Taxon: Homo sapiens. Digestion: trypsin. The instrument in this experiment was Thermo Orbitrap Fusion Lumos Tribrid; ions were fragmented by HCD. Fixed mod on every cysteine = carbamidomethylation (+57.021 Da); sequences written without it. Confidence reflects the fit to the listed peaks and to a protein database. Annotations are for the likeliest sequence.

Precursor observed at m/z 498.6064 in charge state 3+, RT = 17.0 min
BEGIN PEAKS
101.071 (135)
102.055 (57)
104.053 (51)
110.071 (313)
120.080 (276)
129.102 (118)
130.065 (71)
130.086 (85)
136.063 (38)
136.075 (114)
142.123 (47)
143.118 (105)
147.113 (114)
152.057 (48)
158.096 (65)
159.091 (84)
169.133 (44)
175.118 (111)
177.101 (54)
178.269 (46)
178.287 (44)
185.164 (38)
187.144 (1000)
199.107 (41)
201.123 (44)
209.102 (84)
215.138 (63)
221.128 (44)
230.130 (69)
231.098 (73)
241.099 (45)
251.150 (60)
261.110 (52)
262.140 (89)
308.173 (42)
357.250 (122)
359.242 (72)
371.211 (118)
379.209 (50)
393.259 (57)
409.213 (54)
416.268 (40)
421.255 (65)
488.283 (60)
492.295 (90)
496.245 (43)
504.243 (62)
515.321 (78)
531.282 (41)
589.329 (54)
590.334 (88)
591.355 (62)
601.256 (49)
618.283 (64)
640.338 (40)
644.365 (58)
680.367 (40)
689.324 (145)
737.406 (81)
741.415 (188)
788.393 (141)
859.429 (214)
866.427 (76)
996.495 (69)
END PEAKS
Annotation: y1 = 147.113, y2 = 262.140, y4 = 504.243, y5 = 618.283, y6 = 689.324, y7 = 788.393, y8 = 859.429, y9 = 996.495, y12^2 = 640.338, b2 = 215.138, y1-18 = 129.102, y1-17 = 130.086, y5-17 = 601.256, a2 = 187.144, internal HA = 209.102, internal IH = 251.150, internal HAV = 308.173, internal HAVA = 379.209, internal GLIH = 421.255, Q immonium = 101.071, H immonium = 110.071
Interpretation: TIGLIHAVANNQDK (confident)
Elemental formula: C64H108N20O21
Theoretical neutral mass: 1492.7998 Da
Precursor mass error: -1.6 ppm
From protein: Ubiquitin carboxyl-terminal hydrolase isozyme L1 (UCHL1, P09936)
Species: Homo sapiens
Observed mass: 1492.797 Da
Order not fixed by the main ion series: T1-I2, G3-I5, N11-Q12